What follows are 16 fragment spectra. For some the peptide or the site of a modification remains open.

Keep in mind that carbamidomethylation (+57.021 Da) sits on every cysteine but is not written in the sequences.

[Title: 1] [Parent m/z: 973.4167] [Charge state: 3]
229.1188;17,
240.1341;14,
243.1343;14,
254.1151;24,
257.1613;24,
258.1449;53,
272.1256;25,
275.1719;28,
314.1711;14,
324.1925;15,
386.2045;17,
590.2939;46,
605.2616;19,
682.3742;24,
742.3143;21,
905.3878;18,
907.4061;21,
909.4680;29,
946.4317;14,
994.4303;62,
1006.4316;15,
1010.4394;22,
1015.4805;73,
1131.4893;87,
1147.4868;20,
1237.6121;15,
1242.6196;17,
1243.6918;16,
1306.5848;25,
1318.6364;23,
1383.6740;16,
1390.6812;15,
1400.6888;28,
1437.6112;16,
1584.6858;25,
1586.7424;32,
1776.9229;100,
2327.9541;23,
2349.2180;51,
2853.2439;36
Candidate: SPSFADHYTQTAMFW(ox)HSMADWEQK at M+1, toss-up; else SPSFADHYTQTAM(ox)FWHSMADWEQK at M+1, long shot; else SPSFADHYTQTAMFWHSM(ox)ADWEQK at M+1, long shot
Positional isomers that this scan does not fully resolve.
Peak assignments for the leading candidate: 275.1719: y2 | 590.2939: y4 | 907.4061: y7 | 994.4303: y8 | 1131.4893: y9 | 272.1256: b3 | 605.2616: b6 | 742.3143: b7 | 905.3878: b8 | 1006.4316: b9 | 1306.5848: b12 | 1437.6112: b13 | 1584.6858: b14 | 2327.9541: b20 | 257.1613: y2-18 | 258.1449: y2-17 | 386.2045: y3-18 | 254.1151: b3-18

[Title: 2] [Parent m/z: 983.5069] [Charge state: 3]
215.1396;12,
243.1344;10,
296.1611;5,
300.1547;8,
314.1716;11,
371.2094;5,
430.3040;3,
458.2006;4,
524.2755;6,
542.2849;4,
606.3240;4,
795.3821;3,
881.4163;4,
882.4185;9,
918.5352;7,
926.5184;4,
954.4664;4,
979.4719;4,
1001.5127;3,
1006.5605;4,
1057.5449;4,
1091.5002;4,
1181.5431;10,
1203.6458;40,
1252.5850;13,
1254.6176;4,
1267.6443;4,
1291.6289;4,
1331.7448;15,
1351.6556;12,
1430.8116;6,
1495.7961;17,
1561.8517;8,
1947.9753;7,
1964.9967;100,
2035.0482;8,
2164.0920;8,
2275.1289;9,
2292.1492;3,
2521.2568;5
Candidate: ELALDLQEGADMVMVKPGMPYLDVLAK at M+2, very likely
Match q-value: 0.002
Peak assignments: 430.3040: y4 | 918.5352: y8 | 1203.6458: y11 | 1331.7448: y12 | 1430.8116: y13 | 1561.8517: y14 | 2035.0482: y19 | 2164.0920: y20 | 2292.1492: y21 | 243.1344: b2 | 314.1716: b3 | 542.2849: b5 | 2275.1289: y21-17 | 296.1611: b3-18 | 524.2755: b5-18 | 215.1396: a2 | 300.1547: internal-ALD

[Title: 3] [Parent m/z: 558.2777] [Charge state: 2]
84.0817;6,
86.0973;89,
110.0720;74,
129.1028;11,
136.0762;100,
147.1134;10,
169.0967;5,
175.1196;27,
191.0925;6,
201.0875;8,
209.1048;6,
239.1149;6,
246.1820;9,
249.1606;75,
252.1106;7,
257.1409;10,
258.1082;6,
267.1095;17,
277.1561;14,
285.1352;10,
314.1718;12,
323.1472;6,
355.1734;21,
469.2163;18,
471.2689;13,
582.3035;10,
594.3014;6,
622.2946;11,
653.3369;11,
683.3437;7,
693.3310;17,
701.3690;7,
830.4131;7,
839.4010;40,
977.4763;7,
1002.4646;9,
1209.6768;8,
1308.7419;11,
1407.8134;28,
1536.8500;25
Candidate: LYGEAINHAQ, near certain
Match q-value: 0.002
Specificity: one end was not made by the enzyme
Peak assignments: 355.1734: y3 | 469.2163: y4 | 582.3035: y5 | 653.3369: y6 | 839.4010: y8 | 1002.4646: y9 | 277.1561: b2 | 201.0875: y2-17 | 249.1606: a2 | 209.1048: internal-HA | 252.1106: internal-NH | 258.1082: internal-GEA | 314.1718: internal-EAI | 323.1472: internal-NHA | 86.0973: imm(L/I) | 110.0720: imm(H) | 136.0762: imm(Y)

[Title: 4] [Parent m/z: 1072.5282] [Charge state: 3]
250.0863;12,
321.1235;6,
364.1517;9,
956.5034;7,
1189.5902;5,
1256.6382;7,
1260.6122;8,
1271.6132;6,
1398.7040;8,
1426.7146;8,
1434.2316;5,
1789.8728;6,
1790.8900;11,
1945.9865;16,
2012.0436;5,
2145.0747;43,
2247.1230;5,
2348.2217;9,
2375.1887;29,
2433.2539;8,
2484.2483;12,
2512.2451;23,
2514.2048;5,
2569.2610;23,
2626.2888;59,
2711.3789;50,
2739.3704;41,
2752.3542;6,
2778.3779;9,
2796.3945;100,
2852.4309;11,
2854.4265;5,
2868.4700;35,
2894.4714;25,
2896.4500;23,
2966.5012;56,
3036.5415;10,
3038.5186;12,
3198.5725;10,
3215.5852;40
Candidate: FTDVPARPVGEAGTYLDRPGFQHGGIGVAAC, very likely
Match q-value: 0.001
Specificity: one end was not made by the enzyme
Peak assignments: 250.0863: y2 | 321.1235: y3 | 1426.7146: y14 | 2852.4309: y28 | 364.1517: b3 | 1398.7040: b14 | 1789.8728: b17 | 1945.9865: b18 | 2247.1230: b21 | 2375.1887: b22 | 2512.2451: b23 | 2569.2610: b24 | 2626.2888: b25 | 2739.3704: b26 | 2796.3945: b27 | 2966.5012: b29 | 2778.3779: b27-18 | 2484.2483: a23 | 2711.3789: a26 | 3215.5852: prec | 1790.8900: b17 13C

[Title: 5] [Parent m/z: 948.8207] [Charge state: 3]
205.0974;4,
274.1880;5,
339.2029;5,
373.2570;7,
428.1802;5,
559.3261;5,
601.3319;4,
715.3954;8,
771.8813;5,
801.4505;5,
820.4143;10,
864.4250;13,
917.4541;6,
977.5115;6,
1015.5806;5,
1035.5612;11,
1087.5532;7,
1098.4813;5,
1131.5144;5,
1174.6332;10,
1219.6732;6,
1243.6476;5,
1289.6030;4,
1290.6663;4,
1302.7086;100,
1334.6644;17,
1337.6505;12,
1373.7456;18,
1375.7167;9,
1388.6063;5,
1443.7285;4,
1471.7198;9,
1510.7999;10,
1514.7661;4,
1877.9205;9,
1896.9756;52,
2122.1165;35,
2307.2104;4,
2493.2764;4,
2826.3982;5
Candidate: GFFDAGKPVAAICHAPW(kyn)TLIEADVVR, very likely
Peak assignments: 274.1880: y2 | 373.2570: y3 | 559.3261: y5 | 801.4505: y7 | 1015.5806: y9 | 1302.7086: y11 | 1373.7456: y12 | 1510.7999: y13 | 2122.1165: y19 | 205.0974: b2 | 1174.6332: b12 | 1334.6644: b13 | 1471.7198: b14 | 771.8813: b15^2 | 1443.7285: a14 | 339.2029: internal-PVAA

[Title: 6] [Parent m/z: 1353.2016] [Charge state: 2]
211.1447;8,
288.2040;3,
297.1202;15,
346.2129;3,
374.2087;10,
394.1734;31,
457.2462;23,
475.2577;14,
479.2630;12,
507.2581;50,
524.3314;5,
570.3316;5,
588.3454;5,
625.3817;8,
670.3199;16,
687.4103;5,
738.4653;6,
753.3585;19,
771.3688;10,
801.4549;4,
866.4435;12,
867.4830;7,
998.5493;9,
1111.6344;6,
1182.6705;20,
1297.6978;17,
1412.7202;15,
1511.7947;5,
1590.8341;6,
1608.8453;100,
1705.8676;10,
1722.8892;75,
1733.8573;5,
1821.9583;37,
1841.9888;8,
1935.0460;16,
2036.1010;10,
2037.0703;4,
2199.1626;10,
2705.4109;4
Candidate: AN(-nh3)GAPLYTLVNPVDDALMEITHVLR, likely
Peak assignments: 288.2040: y2 | 524.3314: y4 | 625.3817: y5 | 738.4653: y6 | 998.5493: y8 | 1111.6344: y9 | 1182.6705: y10 | 1297.6978: y11 | 1412.7202: y12 | 1511.7947: y13 | 1608.8453: y14 | 1722.8892: y15 | 1821.9583: y16 | 1935.0460: y17 | 2036.1010: y18 | 2199.1626: y19 | 297.1202: b4 | 394.1734: b5 | 507.2581: b6 | 670.3199: b7 | 771.3688: b8 | 1590.8341: y14-18 | 1705.8676: y15-17 | 753.3585: b8-18 | 866.4435: b9-18 | 479.2630: a6 | 2705.4109: prec | 211.1447: internal-PL | 374.2087: internal-PLY | 475.2577: internal-PLYT | 588.3454: internal-PLYTL | 687.4103: internal-PLYTLV

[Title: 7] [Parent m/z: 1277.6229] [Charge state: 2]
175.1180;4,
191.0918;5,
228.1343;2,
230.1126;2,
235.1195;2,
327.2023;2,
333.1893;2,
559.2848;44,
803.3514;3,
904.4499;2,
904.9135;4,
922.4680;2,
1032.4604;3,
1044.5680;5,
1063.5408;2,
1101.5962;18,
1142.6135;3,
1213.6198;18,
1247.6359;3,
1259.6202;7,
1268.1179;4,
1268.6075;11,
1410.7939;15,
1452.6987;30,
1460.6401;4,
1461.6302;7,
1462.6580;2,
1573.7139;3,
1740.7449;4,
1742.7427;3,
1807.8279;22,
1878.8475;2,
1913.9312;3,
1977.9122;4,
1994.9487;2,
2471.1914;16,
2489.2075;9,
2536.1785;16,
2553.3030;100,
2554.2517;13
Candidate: QVVVM(ox)TAPHIGNTGVNDEDPESAR at M+2, very likely
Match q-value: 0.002
Peak assignments: 175.1180: y1 | 333.1893: y3 | 559.2848: y5 | 803.3514: y7 | 1460.6401: y14 | 1573.7139: y15 | 1807.8279: y17 | 1878.8475: y18 | 228.1343: b2 | 327.2023: b3

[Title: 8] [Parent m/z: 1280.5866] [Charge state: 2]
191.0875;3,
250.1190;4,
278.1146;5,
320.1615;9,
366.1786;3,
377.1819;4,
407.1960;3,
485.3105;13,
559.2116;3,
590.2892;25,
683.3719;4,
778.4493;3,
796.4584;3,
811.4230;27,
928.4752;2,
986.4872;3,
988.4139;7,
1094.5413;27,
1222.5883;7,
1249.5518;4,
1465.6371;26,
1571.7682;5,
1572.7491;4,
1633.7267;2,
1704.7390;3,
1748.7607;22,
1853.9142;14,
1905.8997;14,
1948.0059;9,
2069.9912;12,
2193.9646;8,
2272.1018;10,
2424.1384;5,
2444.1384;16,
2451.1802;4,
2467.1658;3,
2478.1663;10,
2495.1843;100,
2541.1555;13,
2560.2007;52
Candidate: DGDRDNPFAPPPADAPDQPWQPR at M+1, very likely
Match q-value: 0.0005
Peak assignments: 683.3719: y5 | 811.4230: y6 | 1094.5413: y9 | 1571.7682: y14 | 2272.1018: y20 | 2444.1384: y22 | 1222.5883: y22^2 | 559.2116: b5 | 988.4139: b9 | 1465.6371: b14 | 1633.7267: b16 | 1748.7607: b17

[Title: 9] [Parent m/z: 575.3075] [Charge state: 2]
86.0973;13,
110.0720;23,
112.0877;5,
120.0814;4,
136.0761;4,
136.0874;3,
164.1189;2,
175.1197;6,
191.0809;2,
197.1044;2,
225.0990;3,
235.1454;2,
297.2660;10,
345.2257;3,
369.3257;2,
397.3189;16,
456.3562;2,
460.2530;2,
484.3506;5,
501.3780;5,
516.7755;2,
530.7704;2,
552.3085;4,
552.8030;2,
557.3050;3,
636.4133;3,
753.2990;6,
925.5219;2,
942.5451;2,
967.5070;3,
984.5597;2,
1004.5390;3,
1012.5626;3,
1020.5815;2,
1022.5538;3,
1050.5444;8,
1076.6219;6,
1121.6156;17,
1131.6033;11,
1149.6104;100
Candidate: PFEVGQVFAR, long shot
Peak assignments: 175.1197: y1 | 1149.6104: prec | 112.0877: imm(R-17) | 120.0814: imm(F)

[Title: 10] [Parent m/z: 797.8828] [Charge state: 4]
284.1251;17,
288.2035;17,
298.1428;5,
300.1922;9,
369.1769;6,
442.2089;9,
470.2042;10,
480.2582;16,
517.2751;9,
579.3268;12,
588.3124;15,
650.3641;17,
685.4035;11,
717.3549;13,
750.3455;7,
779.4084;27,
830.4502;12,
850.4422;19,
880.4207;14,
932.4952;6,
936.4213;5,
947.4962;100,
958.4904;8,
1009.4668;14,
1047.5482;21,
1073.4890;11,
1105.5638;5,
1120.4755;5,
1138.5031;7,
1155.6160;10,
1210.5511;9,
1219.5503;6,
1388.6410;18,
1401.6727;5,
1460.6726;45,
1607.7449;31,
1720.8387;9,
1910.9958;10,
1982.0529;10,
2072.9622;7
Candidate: SIVPDAWPEGTHEVWTGGYGTPAEAVAAYR at M+1, very likely
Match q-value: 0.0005
Peak assignments: 480.2582: y4 | 579.3268: y5 | 650.3641: y6 | 779.4084: y7 | 850.4422: y8 | 947.4962: y9 | 1105.5638: y11 | 300.1922: b3 | 1009.4668: y19-17^2 | 284.1251: internal-PDA | 298.1428: internal-PAE | 369.1769: internal-PAEA | 470.2042: internal-PDAW

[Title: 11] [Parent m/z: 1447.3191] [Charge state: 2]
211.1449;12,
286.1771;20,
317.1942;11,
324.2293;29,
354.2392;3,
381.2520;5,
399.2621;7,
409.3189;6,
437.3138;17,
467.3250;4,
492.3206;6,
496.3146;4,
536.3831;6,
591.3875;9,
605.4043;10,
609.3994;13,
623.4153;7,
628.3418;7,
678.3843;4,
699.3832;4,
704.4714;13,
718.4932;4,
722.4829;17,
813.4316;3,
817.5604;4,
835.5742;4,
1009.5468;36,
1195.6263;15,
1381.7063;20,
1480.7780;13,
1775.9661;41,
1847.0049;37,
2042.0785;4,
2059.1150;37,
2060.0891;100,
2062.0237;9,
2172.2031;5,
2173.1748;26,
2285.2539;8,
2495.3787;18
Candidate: SVVLPLLLPDAPVVVWWPVNAPVDAAR, near certain
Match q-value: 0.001
Specificity: one end was not made by the enzyme
Peak assignments: 317.1942: y3 | 628.3418: y6 | 699.3832: y7 | 813.4316: y8 | 1009.5468: y10 | 1195.6263: y11 | 1381.7063: y12 | 1480.7780: y13 | 1775.9661: y16 | 1847.0049: y17 | 2285.2539: y21 | 2495.3787: y23 | 286.1771: b3 | 399.2621: b4 | 496.3146: b5 | 609.3994: b6 | 722.4829: b7 | 835.5742: b8 | 381.2520: b4-18 | 591.3875: b6-18 | 704.4714: b7-18 | 817.5604: b8-18 | 211.1449: internal-LP | 324.2293: internal-LPL | 437.3138: internal-LPLL

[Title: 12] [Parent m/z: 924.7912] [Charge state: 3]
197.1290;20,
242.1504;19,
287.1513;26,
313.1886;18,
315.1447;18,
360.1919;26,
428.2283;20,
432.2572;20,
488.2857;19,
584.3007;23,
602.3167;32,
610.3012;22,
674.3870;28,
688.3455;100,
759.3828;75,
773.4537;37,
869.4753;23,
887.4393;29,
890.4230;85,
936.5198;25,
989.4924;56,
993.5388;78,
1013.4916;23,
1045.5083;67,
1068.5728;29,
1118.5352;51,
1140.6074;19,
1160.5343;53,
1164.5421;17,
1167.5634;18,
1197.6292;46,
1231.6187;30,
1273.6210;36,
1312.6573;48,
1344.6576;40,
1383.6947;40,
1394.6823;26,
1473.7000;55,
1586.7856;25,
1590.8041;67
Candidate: QWLQALMDQAIEALDGTHFDLAER at M+1, very likely
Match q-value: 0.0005
Peak assignments: 488.2857: y4 | 887.4393: y7 | 1045.5083: y9 | 1160.5343: y10 | 1273.6210: y11 | 1344.6576: y12 | 1473.7000: y13 | 1586.7856: y14 | 315.1447: b2 | 428.2283: b3 | 610.3012: b5-17 | 1167.5634: b10-18 | 287.1513: a2 | 313.1886: internal-LQA

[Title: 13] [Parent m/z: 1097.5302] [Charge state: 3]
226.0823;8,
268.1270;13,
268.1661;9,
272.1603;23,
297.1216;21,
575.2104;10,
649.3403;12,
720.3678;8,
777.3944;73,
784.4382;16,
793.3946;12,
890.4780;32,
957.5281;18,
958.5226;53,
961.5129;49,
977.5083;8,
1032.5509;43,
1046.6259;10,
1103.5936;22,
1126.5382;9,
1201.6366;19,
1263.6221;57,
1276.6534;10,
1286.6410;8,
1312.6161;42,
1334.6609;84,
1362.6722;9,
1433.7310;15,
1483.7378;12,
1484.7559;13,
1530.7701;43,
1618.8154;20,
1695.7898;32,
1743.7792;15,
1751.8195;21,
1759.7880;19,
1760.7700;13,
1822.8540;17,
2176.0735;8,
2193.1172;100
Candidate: AEIM(ox)DAAHAGGLGGTYGGNPVACAAALGAIETMR at M+1, very likely
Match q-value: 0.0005
Peak assignments: 649.3403: y5 | 720.3678: y6 | 777.3944: y7 | 890.4780: y8 | 961.5129: y9 | 1032.5509: y10 | 1103.5936: y11 | 1263.6221: y12 | 1334.6609: y13 | 1433.7310: y14 | 1530.7701: y15 | 1286.6410: y27^2 | 1759.7880: b19 | 1312.6161: b29-17^2 | 268.1661: internal-PVA

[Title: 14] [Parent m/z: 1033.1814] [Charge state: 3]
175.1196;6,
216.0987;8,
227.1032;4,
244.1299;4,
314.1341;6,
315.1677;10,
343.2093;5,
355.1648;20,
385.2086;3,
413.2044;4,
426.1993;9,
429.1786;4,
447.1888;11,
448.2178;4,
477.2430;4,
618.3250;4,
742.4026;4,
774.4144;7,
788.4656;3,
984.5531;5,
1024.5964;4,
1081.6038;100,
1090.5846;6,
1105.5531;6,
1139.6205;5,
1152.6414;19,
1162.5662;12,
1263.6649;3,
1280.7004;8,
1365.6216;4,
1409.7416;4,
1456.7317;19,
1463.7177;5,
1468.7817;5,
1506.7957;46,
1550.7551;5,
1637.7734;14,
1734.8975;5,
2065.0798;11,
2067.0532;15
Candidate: APDAVAVVCGTESVTYGELNARANRLAHR, long shot
Peak assignments: 175.1196: y1 | 355.1648: b4 | 1456.7317: y27-17^2

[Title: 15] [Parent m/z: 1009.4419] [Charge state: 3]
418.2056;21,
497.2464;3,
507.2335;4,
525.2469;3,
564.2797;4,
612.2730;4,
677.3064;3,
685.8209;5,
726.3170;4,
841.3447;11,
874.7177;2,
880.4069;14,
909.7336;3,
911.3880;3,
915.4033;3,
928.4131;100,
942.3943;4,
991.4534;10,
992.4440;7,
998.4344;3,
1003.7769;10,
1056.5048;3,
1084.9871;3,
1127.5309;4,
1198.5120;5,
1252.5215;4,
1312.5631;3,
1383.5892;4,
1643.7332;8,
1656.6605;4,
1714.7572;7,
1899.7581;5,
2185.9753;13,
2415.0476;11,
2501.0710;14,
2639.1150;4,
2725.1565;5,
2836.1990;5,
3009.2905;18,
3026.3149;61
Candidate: TAQSHSGGN(deam)TQQNAGTDQDAKPGSGPDGGER, very likely
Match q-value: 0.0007
Peak assignments: 418.2056: y4 | 928.4131: y10 | 1056.5048: y11 | 1127.5309: y12 | 564.2797: y12^2 | 685.8209: y14^2 | 1643.7332: y17 | 1714.7572: y18 | 2185.9753: y22 | 2415.0476: y25 | 2639.1150: y27 | 525.2469: b5 | 612.2730: b6 | 726.3170: b8 | 841.3447: b9 | 942.3943: b10 | 1198.5120: b12 | 1312.5631: b13 | 1383.5892: b14 | 1899.7581: b19 | 911.3880: y10-17 | 677.3064: y14-17^2 | 1084.9871: y22-17^2 | 2836.1990: y29-18 | 507.2335: b5-18 | 497.2464: a5 | 1003.7769: prec-17^3 | 3026.3149: prec

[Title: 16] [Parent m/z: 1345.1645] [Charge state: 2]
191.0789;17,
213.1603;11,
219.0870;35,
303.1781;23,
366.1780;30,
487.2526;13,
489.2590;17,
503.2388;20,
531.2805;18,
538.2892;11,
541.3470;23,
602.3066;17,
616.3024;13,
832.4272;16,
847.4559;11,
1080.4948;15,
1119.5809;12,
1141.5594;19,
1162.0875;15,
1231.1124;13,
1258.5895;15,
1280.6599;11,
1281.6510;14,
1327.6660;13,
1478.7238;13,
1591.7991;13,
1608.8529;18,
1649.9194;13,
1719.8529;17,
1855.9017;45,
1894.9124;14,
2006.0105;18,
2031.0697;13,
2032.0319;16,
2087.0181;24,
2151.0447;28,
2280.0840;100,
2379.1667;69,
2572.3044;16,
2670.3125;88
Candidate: DIHHVSEFDRLEIQHFFEVYK at M+1, near certain
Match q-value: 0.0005
Peak assignments: 538.2892: y4 | 832.4272: y6 | 1608.8529: y12 | 2087.0181: y16 | 1162.0875: y18^2 | 366.1780: b3 | 503.2388: b4 | 602.3066: b5 | 1080.4948: b9 | 1478.7238: b12 | 1591.7991: b13 | 1719.8529: b14 | 2151.0447: b17 | 2280.0840: b18 | 2379.1667: b19

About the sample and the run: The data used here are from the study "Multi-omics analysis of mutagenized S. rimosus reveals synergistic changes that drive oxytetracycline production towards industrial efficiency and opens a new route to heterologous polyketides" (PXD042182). Source species: Streptomyces rimosus subsp. rimosus. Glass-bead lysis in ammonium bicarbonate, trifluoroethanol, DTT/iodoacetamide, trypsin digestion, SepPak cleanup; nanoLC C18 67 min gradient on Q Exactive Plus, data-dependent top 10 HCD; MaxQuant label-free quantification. enzyme=trypsin. Fragments with a clear isotope pattern were recalculated as singly charged ions.